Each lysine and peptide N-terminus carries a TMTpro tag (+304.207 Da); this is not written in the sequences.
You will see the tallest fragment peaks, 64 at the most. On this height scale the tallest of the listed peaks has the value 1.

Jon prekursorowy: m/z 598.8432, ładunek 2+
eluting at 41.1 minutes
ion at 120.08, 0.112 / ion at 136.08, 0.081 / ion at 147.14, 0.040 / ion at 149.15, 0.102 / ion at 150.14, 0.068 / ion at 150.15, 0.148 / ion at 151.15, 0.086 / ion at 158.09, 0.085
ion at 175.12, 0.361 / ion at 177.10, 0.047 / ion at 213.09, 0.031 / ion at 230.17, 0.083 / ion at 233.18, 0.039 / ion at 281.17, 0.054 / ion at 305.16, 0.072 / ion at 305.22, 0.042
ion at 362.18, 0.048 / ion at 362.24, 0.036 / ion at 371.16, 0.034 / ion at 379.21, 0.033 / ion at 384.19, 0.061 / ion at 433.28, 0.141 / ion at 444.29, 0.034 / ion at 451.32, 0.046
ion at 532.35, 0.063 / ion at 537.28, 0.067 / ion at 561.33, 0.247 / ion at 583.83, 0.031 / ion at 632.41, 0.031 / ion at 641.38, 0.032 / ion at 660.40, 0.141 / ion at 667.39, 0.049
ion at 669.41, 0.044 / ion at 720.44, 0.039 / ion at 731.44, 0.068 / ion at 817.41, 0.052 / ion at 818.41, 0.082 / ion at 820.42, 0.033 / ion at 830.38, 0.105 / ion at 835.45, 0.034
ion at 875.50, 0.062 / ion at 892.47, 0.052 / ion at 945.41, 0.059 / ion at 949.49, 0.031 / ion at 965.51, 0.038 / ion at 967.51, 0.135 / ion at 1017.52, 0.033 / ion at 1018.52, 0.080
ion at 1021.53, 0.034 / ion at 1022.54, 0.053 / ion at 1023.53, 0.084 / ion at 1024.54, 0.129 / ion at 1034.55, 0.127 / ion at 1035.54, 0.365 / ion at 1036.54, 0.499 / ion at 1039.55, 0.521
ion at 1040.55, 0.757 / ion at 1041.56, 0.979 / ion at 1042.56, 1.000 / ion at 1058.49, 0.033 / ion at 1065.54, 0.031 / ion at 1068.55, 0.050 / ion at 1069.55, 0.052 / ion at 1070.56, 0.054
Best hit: GAQVASGFR (prob. 99%)
Theoretical neutral mass: 1195.6634 Da; Precursor error: +7.0 ppm; Bonds covered: 8 of 8; Species: Mus musculus; Stretches of unproven order: none
Fragment matches: 175.12 y1 | 561.33 b3 | 433.28 b2 | 660.40 b4 | 120.08 imm(F) | 158.09 y1-NH3 | 818.41 y8-NH3 | 305.16 y2-NH3 | 731.44 b5 | 537.28 y5 | 875.50 b7 | 362.18 y3-NH3 | 305.22 intact tag | 362.24 b1 | 835.45 y8 | 379.21 y3 | 632.41 a4

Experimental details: The sample derives from Mus musculus. Conditions of this sample: run type: fraction series; material: cerebellum; fraction: 64. The peptides come from proteins digested with trypsin. The peptide ions were fragmented by HCD; the mass spectrometer was Orbitrap Exploris 480.